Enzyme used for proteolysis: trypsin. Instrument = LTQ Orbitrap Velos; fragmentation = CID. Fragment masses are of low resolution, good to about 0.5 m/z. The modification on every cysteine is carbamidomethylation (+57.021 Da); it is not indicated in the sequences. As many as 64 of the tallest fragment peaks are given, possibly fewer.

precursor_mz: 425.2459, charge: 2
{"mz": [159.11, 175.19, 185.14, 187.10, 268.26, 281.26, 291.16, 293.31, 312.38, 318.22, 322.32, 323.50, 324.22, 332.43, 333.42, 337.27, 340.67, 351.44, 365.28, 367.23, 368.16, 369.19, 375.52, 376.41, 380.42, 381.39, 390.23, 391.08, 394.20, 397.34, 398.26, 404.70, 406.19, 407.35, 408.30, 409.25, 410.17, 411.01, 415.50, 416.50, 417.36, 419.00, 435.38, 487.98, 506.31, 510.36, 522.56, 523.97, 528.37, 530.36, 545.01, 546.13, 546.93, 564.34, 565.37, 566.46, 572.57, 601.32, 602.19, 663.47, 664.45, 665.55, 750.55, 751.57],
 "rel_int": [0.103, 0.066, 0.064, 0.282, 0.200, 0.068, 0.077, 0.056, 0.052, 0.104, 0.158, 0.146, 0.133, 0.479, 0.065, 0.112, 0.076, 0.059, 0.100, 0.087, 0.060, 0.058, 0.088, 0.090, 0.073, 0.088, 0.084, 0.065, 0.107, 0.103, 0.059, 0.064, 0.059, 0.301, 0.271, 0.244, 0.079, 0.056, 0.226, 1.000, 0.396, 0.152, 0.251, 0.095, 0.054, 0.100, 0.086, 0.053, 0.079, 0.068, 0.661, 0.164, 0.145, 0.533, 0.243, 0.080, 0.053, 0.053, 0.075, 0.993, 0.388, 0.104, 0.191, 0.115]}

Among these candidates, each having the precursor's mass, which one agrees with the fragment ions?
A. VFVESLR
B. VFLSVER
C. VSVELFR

C. Series b and y, matched ions: 3 for A, 4 for B and 11 for C.

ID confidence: 99%
Annotation: 416.50 prec-18^2, 663.47 y5, 564.34 y4, 332.43 y5^2, 664.45 y5 13C, 187.10 b2, 435.38 y3, 565.37 y4 13C, 268.26 b3-18, 750.55 y6, 322.32 y2, 751.57 y6 13C, 159.11 a2, 397.34 b4-18, 510.36 b5-18, 528.37 b5, 175.19 y1